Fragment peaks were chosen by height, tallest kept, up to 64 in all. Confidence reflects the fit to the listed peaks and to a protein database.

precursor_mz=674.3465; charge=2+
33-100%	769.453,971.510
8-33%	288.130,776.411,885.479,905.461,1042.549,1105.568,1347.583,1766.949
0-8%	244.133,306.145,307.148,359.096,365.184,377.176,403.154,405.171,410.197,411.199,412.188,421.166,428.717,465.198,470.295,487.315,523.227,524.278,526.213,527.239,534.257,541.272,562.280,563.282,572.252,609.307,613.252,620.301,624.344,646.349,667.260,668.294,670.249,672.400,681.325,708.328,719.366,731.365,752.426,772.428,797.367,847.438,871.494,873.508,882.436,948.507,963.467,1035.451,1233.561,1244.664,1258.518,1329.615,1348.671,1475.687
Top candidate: ASFASDPANQIVK
Certainty: fairly high
Molecular formula: C59H94N16O20
Monoisotopic mass: 1346.6830 Da
Precursor mass error: -3.4 ppm
Explained intensity: 46%
Cleavages seen: 5 of 12
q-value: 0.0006
Observed mass: 1346.678 Da
Ions assigned: 288.130 = b3-18; 306.145 = b3; 377.176 = b4; 411.199 = int PANQ; 470.295 = y4-17; 487.315 = y4; 524.278 = int PANQI; 672.400 = y6; 752.426 = y7-17; 769.453 = y7; 971.510 = y9; 1042.549 = y10

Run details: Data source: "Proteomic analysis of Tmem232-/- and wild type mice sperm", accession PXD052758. Source species: Mus musculus. Experimental condition: material: sperm from caudal epididymis; time: 8 weeks old; multiplexed genotypes: Tmem232 knockout and wild type. Protease for the digest: trypsin. Acquired on timsTOF Pro. Note that fragments of known charge are reported as if singly charged.